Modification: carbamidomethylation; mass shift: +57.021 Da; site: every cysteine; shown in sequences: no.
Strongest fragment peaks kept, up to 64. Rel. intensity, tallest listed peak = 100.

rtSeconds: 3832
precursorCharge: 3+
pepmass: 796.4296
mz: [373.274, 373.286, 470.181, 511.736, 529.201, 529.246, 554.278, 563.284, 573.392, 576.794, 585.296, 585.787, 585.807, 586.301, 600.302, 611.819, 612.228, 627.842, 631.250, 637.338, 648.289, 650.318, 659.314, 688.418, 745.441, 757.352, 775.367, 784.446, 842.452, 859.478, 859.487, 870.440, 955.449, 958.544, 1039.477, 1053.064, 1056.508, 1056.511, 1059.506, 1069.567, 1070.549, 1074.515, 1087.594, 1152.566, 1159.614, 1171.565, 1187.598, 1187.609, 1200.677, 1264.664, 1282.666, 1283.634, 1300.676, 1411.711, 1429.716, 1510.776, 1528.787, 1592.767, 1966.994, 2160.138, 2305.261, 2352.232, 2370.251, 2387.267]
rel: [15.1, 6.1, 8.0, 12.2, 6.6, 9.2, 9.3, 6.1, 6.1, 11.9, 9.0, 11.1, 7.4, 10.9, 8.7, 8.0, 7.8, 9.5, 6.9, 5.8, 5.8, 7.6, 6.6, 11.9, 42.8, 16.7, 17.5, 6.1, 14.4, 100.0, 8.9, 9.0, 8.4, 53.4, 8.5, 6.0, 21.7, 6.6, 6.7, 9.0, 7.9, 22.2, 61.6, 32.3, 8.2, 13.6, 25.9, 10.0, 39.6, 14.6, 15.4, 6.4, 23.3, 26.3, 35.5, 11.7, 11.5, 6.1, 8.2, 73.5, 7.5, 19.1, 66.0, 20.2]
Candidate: QVGNM[Oxidation]TKPTTIIEVNGDTVIIK
ID confidence: very strong
Mods: oxidation on M5 | Theoretical neutral mass: 2386.2778 Da | Error: -4.5 ppm | Explained intensity: 54% | Bonds covered: 11 of 21 | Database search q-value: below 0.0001 | Measured neutral mass: 2386.267 Da | Residues whose order the peaks leave open: Q1-V2, G3-K7, P8-T10, T18-V19, I20-K22
Labelled peaks: y20 at 2160.138 | y10 at 1087.594 | y9 at 958.544 | y7 at 745.441 | y11 at 1200.677 | b13 at 1429.716 | b13-H2O at 1411.711 | b12 at 1300.676 | b10 at 1074.515 | p at 2387.267 | b7 at 775.367 | b7-H2O at 757.352 | b12-H2O at 1282.666 | y8-NH3 at 842.452 | y6 at 688.418 | b14-H2O at 1510.776 | b14 at 1528.787 | b11-NH3 2+ at 585.787 | b11 at 1187.609 | b10-NH3 2+ at 529.246 | b11-H2O 2+ at 585.296 | y10-H2O at 1069.567 | y8 at 859.487 | b9-H2O at 955.449 | y10-NH3 at 1070.549 | b10-H2O at 1056.511 | b5-NH3 at 529.201 | b12-NH3 at 1283.634 | y3 at 373.286 | y5 at 573.392

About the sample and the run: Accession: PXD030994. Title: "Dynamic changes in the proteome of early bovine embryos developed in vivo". organism=Bos taurus. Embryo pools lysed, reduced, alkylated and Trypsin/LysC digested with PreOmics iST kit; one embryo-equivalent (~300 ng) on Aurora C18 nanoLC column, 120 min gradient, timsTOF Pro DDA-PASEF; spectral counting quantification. Sample conditions: strain: Holstein (donor dams); material: pooled embryos; setting: developed in vivo; time: blastocyst. Peptides were generated by digestion with trypsin. The mass spectrometer used for acquisition was timsTOF Pro.